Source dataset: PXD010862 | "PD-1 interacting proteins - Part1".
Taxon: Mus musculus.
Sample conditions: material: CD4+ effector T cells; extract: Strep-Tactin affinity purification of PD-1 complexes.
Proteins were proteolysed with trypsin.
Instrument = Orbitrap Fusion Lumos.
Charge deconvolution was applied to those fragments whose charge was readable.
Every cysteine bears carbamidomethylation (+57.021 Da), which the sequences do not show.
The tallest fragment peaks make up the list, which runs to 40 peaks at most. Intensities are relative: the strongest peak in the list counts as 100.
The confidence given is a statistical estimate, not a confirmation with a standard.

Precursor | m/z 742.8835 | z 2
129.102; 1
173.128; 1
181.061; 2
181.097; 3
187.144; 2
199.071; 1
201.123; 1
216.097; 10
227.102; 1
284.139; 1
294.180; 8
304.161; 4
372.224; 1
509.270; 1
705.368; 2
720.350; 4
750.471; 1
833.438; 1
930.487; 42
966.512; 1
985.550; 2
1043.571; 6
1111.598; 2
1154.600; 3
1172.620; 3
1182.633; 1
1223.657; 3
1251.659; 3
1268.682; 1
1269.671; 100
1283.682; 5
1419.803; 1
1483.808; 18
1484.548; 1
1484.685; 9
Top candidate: SQPT[Formyl]LPISTIDER
ID confidence: very likely, 90%
Elemental formula: C63H105N17O24
Error: +0.4 ppm
Backbone bonds with an ion: 7 of 12
From protein: Lymphocyte-specific protein 1 (Lsp1, P19973)
Position in protein: 209-221
Observed mass: 1483.752 Da
Residues the ladder does not order: S1-Q2, S8-D11, E12-R13
Interpreted peaks:
173.128 int IS-CO
199.071 b2-NH3
201.123 int IS
216.097 b2
227.102 int PT[Formyl]
304.161 y2
720.350 y6
833.438 y7
930.487 y8
1043.571 y9
1154.600 y10-H2O
1172.620 y10
1251.659 y11-H2O
1269.671 y11